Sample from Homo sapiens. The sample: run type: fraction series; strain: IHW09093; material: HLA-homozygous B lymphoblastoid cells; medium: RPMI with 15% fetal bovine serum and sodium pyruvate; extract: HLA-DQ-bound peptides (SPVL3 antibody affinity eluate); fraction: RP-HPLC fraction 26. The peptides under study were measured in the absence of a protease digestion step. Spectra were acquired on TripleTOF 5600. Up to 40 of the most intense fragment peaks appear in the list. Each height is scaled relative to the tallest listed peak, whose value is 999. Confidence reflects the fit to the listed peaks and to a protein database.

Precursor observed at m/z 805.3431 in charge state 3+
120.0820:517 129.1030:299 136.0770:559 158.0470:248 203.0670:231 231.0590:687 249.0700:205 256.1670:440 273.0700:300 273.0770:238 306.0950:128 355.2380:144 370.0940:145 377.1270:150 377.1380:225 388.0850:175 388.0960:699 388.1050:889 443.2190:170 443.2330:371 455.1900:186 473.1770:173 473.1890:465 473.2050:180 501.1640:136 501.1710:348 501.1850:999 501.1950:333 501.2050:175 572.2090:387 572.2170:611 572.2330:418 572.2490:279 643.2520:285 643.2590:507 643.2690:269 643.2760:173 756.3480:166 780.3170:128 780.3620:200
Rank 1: [Acetyl]-DDDIAALVVDNGSGM[Oxidation]CKAGFAGDD
Conf.: 0.99
Theoretical neutral mass: 2413.0050 Da
Intensity explained: 51%
From protein: Actin, cytoplasmic 1 (ACTB, P60709)
Measured neutral mass: 2413.007 Da
Assigned peaks:
mz,ion
249.0700,y2
306.0950,y3
377.1270,y4
780.3620,y8
780.3170,y16++
158.0470,b1
273.0700,b2
388.0960,b3
501.1850,b4
572.2170,b5
643.2590,b6
756.3480,b7
231.0590,y2-H2O
370.0940,b3-H2O
473.1890,a4
256.1670,int(IAA)
355.2380,int(AALV)
120.0820,Imm-F